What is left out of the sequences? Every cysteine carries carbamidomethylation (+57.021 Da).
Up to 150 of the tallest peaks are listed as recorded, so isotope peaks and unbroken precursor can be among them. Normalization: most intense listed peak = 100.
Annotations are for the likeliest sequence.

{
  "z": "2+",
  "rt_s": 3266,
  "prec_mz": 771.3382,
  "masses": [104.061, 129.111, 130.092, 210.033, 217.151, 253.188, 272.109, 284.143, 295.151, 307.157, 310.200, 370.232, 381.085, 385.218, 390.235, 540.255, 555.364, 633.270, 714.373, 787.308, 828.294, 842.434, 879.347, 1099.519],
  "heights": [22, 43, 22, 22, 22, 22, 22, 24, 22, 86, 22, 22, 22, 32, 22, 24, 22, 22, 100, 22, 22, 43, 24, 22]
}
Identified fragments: b6 714.373, b8 842.434, b3 385.218, y7 828.294
Plausible peptides:
- LRDLTDAGMM[Oxidation]DCK	moderate, 70%
- LRDLTDAGM[Oxidation]MDCK	very low, 15%
From protein: Elongation factor Ts (tsf, P55975)
Location: 12-24
Protein's organism: Helicobacter pylori

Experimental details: Conditions of this sample: organism: Helicobacter pylori. Enzyme used for proteolysis: trypsin.